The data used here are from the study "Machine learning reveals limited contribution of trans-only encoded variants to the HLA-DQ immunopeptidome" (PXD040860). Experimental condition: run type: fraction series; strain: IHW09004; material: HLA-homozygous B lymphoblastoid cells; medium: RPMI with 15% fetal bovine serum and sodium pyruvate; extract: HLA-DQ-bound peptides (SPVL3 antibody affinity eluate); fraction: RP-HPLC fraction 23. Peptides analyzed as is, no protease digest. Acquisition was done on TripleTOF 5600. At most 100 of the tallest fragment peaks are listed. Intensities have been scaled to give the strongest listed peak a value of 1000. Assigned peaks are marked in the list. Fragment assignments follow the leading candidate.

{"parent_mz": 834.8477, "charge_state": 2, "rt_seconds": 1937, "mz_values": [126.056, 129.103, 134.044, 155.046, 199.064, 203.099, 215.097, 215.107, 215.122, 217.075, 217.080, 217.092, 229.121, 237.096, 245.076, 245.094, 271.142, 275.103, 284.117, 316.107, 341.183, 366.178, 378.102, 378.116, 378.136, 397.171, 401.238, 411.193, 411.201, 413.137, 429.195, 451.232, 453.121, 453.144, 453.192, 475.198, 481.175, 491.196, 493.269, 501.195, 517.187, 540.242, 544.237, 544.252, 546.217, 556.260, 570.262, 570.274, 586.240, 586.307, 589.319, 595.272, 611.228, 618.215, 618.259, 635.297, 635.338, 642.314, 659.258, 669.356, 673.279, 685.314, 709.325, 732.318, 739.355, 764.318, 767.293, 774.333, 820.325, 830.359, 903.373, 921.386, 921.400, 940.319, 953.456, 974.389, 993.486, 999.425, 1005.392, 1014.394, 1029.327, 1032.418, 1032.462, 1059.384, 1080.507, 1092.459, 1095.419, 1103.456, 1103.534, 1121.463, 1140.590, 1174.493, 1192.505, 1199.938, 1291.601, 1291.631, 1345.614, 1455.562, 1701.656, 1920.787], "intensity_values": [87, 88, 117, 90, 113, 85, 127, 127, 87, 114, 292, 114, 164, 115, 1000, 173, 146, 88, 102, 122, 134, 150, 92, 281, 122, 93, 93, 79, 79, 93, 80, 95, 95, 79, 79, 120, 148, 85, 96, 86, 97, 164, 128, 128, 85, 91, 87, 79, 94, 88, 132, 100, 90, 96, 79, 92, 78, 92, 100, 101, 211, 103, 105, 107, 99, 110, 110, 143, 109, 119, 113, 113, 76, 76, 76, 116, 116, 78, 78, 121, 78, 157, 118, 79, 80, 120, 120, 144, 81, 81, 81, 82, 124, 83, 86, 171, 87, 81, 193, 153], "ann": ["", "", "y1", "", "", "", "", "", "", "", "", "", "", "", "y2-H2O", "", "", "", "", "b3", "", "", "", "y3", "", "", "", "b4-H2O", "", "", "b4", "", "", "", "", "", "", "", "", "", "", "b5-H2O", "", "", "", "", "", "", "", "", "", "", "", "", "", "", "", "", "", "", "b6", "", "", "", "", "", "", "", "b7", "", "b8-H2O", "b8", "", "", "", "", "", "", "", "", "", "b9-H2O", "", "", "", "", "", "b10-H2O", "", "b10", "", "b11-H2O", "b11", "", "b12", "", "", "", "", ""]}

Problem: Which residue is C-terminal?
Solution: Aspartate (D)

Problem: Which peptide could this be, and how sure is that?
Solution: EADLEDFTEAAVDED (99%)

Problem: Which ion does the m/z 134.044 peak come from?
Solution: m/z: 134.044 | Ion: y1 | Description: the last residue (D), charge 1+

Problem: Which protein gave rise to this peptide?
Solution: Amyloid beta precursor like protein 2 (APLP2, Q06481), residues 243 to 257.

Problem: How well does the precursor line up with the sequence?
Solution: Calculated m/z: 834.8416; error: +7.3 ppm.

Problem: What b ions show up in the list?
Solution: b3, b4, b6, b7, b8, b10, b11 and b12.